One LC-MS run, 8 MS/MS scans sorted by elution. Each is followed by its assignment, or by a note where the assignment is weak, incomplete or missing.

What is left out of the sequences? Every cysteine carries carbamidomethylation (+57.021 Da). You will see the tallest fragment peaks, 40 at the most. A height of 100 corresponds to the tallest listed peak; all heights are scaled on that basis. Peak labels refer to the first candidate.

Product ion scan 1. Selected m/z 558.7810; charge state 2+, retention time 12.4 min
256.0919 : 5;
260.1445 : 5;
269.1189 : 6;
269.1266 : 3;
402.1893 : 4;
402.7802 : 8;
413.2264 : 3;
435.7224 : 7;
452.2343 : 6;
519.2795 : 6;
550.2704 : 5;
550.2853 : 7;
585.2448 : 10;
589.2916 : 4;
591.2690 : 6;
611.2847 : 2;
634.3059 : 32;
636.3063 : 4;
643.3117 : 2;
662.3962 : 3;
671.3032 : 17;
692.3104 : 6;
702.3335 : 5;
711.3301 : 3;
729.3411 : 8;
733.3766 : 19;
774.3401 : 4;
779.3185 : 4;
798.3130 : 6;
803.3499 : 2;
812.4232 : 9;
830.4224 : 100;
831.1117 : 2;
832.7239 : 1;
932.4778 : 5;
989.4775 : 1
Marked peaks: 519.28: y5, 634.31: y6, 733.38: y7, 830.42: y8, 812.42: y8-H2O, 269.13: b4-H2O, 550.27: precursor-NH3 2+
Match: AGSAPVN(deam)GDTVK (90%)
Error: +1.4 ppm | Backbone bonds with an ion: 4 of 11 | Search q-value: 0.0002 | Measured neutral mass: 1115.547 Da

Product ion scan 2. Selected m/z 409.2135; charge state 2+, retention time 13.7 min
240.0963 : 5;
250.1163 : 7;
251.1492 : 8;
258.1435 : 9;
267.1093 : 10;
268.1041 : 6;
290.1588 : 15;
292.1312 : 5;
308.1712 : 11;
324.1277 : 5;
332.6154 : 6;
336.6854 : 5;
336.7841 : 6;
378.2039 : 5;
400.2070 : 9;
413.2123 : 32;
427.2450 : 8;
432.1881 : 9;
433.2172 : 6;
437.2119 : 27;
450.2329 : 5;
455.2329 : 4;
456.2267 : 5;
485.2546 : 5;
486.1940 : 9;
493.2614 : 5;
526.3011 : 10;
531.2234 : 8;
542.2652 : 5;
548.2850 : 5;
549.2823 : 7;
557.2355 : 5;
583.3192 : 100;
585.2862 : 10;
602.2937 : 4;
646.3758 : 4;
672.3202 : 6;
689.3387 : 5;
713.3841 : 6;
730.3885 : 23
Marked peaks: 413.21: y3, 526.30: y4, 583.32: y5, 730.39: y6, 292.13: b3, 542.27: b5, 258.14: y2-H2O, 400.21: precursor-H2O 2+, 251.15: int(LH), 267.11: int(HE), 308.17: int(GLH), 437.21: int(GLHE)
Match: SFGLHEK (98%)
Error: -0.7 ppm | Backbone bonds with an ion: 5 of 6 | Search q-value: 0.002 | Source protein: Kdo domain containing protein (SAMN05444388_105263, A0A1M5P7I4) | Measured neutral mass: 816.412 Da | Peptide ends: one end was not made by the enzyme

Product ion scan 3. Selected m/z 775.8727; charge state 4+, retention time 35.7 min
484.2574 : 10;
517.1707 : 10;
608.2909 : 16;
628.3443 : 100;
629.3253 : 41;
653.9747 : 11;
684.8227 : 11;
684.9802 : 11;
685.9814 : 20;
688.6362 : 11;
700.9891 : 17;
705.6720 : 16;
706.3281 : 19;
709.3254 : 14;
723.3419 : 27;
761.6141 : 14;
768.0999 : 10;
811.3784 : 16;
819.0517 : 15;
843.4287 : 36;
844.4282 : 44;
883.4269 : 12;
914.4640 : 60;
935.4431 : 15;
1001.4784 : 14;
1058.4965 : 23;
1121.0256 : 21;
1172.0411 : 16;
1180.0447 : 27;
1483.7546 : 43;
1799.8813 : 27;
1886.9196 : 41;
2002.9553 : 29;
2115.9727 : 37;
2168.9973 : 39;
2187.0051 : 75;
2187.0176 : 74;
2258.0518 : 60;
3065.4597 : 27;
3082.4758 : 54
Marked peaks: 628.34: y6, 843.43: y8, 914.46: y9, 1799.88: y18, 1001.48: b18 2+, 2115.97: b19, 1058.50: b19 2+, 2187.01: b20, 2258.05: b21, 1180.04: b22 2+, 484.26: y10-H2O 2+, 935.44: b17-H2O 2+, 2169.00: b20-H2O, 1121.03: b21-NH3 2+
Match: TTAQIHTNYRDGLDVN(deam)SNNAATNPNGVNK (30%); alternatively TTAQIHTNYRDGLDVNSN(deam)NAATNPNGVNK (20%); alternatively TTAQIHTN(deam)YRDGLDVNSNNAATNPNGVNK (20%); alternatively TTAQ(deam)IHTNYRDGLDVNSNNAATNPNGVNK (10%)
The doubt is over which residue is modified.
Measured neutral mass: 3099.462 Da

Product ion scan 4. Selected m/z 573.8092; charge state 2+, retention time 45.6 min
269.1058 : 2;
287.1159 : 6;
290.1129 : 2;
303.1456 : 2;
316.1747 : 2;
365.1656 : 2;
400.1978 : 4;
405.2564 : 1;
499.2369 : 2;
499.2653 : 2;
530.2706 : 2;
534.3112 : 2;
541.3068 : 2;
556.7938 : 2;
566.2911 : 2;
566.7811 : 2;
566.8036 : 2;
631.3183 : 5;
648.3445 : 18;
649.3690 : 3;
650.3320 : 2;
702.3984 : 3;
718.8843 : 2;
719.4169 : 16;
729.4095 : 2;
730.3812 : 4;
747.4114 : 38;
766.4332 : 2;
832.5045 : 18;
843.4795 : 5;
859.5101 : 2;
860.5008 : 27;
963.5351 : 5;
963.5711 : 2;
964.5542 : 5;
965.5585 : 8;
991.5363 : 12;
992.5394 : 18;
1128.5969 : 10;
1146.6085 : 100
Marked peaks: 287.12: y2, 400.20: y3, 499.27: y4, 534.31: b4, 648.34: b5, 747.41: b6, 860.50: b7, 991.54: b8, 269.11: y2-H2O, 303.15: b2-NH3, 631.32: b5-NH3, 729.41: b6-H2O, 730.38: b6-NH3, 843.48: b7-NH3, 405.26: a3, 719.42: a6, 832.50: a7, 963.54: a8, 1146.61: precursor
Match: RYLTNVLMH (50%); alternatively RYLTNVIMH (50%)
Mass alone cannot separate the I and L versions.
Measured neutral mass: 1145.604 Da

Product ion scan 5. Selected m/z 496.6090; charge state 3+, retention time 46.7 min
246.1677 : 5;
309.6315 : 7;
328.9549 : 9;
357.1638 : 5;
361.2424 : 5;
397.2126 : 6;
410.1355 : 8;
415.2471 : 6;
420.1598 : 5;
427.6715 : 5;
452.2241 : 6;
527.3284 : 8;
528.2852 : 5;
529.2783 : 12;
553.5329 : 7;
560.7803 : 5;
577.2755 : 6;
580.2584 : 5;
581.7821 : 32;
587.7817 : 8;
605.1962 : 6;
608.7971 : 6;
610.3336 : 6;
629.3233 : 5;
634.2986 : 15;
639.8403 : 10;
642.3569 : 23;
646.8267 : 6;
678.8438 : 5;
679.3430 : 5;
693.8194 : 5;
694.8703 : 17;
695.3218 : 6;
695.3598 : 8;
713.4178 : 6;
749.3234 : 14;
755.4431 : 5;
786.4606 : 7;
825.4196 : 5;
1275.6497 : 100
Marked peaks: 577.28: y5, 634.30: y6, 749.32: y7, 581.78: y11 2+, 1275.65: y12, 694.87: y13 2+, 629.32: y12-H2O 2+, 361.24: b7-H2O 2+
Match: VLISGRLN(deam)GAEMAR (85%)
Error: +8.4 ppm | Backbone bonds with an ion: 6 of 13 | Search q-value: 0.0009 | Source protein: Small ribosomal subunit protein uS3 (rpsC, A5FMZ4) | Measured neutral mass: 1486.805 Da

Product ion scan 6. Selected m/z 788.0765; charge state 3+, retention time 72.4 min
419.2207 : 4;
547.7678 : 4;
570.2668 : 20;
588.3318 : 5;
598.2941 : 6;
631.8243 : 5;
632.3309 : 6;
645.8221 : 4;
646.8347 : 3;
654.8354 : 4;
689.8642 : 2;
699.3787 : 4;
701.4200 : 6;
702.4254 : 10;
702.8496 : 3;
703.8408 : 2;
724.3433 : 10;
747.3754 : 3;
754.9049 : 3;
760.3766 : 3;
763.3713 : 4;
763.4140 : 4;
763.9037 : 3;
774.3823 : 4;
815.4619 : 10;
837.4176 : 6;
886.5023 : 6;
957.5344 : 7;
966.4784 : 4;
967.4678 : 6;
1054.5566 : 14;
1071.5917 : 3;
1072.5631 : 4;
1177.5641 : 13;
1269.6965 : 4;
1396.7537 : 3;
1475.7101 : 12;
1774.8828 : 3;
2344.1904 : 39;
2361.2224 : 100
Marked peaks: 588.33: y6, 701.42: y7, 815.46: y8, 886.50: y9, 957.53: y10, 1054.56: y11, 1396.75: y14, 570.27: b4, 724.34: b6, 837.42: b7, 419.22: b7 2+, 966.48: b8, 547.77: b9 2+, 598.29: b10 2+, 654.84: b11 2+, 774.38: b14 2+, 1774.88: b16, 689.86: y14-H2O 2+, 1177.56: b10-H2O, 645.82: b11-H2O 2+
Match: RYSYPGIEQTLN(-nh3)AANLEAAVAK (75%)
Measured neutral mass: 2361.208 Da

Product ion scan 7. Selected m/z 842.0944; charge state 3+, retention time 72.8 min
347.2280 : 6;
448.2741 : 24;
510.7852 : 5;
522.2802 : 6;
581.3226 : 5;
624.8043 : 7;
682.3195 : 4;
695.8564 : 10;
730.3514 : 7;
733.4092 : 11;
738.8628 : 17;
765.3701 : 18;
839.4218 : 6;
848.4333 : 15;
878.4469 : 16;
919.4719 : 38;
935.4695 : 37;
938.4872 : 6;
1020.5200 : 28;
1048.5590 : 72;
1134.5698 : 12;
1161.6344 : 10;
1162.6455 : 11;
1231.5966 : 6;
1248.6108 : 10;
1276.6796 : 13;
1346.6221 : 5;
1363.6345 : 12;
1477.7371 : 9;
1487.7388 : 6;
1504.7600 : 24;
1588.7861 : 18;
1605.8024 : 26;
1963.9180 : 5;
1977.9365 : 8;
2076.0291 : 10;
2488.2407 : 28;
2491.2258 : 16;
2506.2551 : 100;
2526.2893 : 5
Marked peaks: 347.23: y3, 448.27: y4, 733.41: y7, 848.43: y8, 919.47: y9, 1020.52: y10, 1134.57: y11, 1248.61: y12, 624.80: y12 2+, 1363.63: y13, 682.32: y13 2+, 738.86: y14 2+, 522.28: b4, 765.37: b6, 878.45: b7, 935.47: b8, 1048.56: b9, 1161.63: b10, 581.32: b10 2+, 1276.68: b11, 695.86: b12 2+, 1504.76: b13, 1605.80: b14, 1977.94: b18, 1231.60: y12-NH3, 1346.62: y13-NH3, 730.35: y14-NH3 2+, 1487.74: b13-NH3, 1588.79: b14-NH3, 1162.65: b10 iso1
Match: RFFAENLGILDNNTADDAVTTVK (99%)
Error: +0.3 ppm | Backbone bonds with an ion: 15 of 22 | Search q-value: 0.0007 | Source protein: Outer membrane receptor proteins, mostly Fe transport (SAMN05444388_101690, A0A1M5H4G5) | Measured neutral mass: 2523.261 Da | Peptide ends: one end was not made by the enzyme

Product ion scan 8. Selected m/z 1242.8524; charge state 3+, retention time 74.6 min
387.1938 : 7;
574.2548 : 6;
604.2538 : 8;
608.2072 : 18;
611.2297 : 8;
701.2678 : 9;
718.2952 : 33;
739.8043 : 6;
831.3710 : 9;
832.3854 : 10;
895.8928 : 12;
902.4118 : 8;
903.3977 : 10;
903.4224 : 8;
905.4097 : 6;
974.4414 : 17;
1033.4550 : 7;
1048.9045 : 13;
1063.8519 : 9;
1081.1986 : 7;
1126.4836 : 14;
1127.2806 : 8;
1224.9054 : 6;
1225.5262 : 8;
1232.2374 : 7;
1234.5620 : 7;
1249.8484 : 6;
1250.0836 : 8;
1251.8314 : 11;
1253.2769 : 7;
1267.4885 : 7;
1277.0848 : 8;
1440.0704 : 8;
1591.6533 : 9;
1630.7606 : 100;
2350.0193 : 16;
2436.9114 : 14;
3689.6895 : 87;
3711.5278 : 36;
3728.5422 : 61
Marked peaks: 387.19: y3, 604.25: y5, 718.30: y6, 831.37: y7, 902.41: y8, 1630.76: y15, 895.89: y16 2+, 608.21: b5, 2436.91: b23, 701.27: y6-NH3, 903.42: y8 iso1
Match: QFN(deam)GCPDTDGDGIVDASDACPNEFGLAALNGCPDR (85%)
Error: +1.3 ppm | Backbone bonds with an ion: 9 of 34 | Source protein: Thrombospondin type 3 repeat-containing protein (SAMN05444388_109118, A0A1M5S404) | Measured neutral mass: 3725.535 Da

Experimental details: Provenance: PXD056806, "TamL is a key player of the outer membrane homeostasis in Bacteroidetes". Organism of origin: Flavobacterium johnsoniae. Sample conditions: medium: CYE medium. Digestion protease: trypsin. Instrument of acquisition: timsTOF Pro.